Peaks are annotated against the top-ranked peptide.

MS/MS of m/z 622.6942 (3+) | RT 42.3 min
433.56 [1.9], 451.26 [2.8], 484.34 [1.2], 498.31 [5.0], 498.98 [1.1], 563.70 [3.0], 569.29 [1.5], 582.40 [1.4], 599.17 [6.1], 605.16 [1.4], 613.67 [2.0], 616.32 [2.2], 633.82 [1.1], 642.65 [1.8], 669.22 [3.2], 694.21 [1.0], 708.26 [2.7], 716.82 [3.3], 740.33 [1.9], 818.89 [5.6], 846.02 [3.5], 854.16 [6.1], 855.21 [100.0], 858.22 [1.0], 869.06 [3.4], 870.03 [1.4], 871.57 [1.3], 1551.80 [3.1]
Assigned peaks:
mz,ion
599.17,b(5)^2+
498.31,b(3)^2+
716.82,y(7)^2+
669.22,y(3)
563.70,b(4)^2+
451.26,y(1)
740.33,y(4)
871.57,y(5)
Best candidate: (+304.21)-EK(+304.21)EMASMK(+304.21), confident
Modifications: a TMTpro tag on the N-terminus, a TMTpro tag on K2 and a TMTpro tag on K8 | Elemental formula: C62[13C]21H143N13[15N]6O23S2 | Calculated mass: 1865.0572 Da | Mass error: +1.9 ppm | Explained intensity: 16% | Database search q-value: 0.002 | From protein: Myosin-7 (MYH7, P12883) | Neutral mass: 1865.061 Da | Order taken from the database: K2-E3, S6-M7

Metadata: The material is from Homo sapiens. Protein cleavage by trypsin. Peptides were fragmented with CID and the spectra were recorded on Orbitrap Fusion Lumos. Fragments were measured at unit resolution, so match them within 0.5 m/z.